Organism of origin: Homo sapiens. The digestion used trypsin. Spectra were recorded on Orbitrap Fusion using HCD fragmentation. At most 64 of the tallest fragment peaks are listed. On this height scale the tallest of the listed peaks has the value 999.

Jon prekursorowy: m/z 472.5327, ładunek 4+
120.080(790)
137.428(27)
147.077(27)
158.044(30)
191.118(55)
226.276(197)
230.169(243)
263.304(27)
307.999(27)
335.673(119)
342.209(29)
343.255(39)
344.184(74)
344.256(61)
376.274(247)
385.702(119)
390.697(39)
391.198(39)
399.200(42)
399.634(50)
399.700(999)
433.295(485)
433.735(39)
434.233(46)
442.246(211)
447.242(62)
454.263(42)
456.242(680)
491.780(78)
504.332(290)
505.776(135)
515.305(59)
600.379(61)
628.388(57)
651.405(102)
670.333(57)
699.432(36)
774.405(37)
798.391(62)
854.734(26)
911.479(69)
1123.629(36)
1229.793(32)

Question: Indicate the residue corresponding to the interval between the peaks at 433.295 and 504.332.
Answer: The separation is 71.037, consistent with alanine (A) at residue mass 71.037.

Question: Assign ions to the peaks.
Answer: 376.27 [y1+ +K(+229.16)], 433.30 [y2+ +G], 504.33 [y3+ +A], 651.41 [y4+ +F], 454.26 [b2+ +(+229.16)-SH], 670.33 [b4+ +TD], 335.67 [b4++], 798.39 [b5+ +Q], 399.70 [b5++], 911.48 [b6+ +L], 456.24 [b6++], 505.78 [b7++ +V], 1123.63 [b8+ +L], 390.70 [b5-H2O++], 447.24 [b6-H2O++], 120.08 [F immonium], 230.17 [intact tag], 391.20 [b5-H2O++ isotope]

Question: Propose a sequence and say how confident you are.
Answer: (+229.16)-SHTDQLVLIFAGK(+229.16) (confidence 99%)

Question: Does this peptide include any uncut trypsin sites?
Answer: No missed cleavages.

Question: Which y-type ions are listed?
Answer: y1, y2, y3 and y4.

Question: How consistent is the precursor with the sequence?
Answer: Calc. m/z 472.5331, error -0.8 ppm.